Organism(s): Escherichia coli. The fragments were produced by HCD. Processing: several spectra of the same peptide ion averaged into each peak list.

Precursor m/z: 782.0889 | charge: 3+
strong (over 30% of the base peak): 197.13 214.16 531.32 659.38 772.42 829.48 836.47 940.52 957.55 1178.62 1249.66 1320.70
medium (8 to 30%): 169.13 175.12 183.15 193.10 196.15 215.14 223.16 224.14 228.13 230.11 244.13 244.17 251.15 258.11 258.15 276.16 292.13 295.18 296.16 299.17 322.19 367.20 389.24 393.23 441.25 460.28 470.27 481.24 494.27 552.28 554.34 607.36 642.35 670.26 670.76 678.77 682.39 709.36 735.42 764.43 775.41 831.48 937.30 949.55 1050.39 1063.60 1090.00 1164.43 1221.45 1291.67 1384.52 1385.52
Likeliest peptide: QWLAQRQIAADNLTQLTAFR
Est. probability: 99%
Other possibilities: nothing close
Theoretical neutral mass: 2343.2448 Da
Matched intensity: 30%
Bond coverage: 12 of 19
Organism: Escherichia coli
Order not shown by the fragments: Q1-I8
Fragment matches: 175.12 [y1]; 258.11 [int(AAD)]; 295.18 [y5-H2O++]; 322.19 [y2]; 393.23 [y3]; 494.27 [y4]; 607.36 [y5]; 735.42 [y6]; 772.42 [y14-H2O++]; 836.47 [y7]; 949.55 [y8]; 1063.60 [y9]; 1178.62 [y10]; 1249.66 [y11]; 1320.70 [y12]